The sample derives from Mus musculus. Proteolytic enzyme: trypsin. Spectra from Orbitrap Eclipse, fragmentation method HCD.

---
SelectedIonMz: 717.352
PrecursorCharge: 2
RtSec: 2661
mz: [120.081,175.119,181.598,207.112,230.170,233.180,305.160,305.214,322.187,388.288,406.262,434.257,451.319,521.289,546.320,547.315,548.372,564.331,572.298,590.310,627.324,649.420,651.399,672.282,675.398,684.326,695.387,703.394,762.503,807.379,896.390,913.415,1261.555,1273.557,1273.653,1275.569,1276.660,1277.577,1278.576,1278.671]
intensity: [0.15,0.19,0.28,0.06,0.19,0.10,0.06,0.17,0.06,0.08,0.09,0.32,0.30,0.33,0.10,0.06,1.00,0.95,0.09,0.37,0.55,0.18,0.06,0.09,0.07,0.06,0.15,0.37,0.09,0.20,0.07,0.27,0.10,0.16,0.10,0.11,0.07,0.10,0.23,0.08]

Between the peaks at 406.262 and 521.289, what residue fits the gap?
gap=115.027; residue=aspartate (D); residue mass=115.027

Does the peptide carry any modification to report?
Yes. Modification entry: a TMTpro tag on the N-terminus.

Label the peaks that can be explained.
* 175.119 = y1+
* 322.187 = y2+
* 627.324 = y5+
* 913.415 = y8+
* 406.262 = b1+
* 521.289 = b2+
* 807.379 = b5+
* 305.160 = y2-NH3+
* 896.390 = y8-NH3+
* 120.081 = Imm-F
* 305.214 = cleaved tag

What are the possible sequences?
  [TMTpro]-TDNGDFASFR (prob. 99%)

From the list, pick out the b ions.
b1, b2 and b5.

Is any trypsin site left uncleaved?
Zero.

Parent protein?
Histidine-rich glycoprotein (Hrg, Q9ESB3), residues 165 to 174.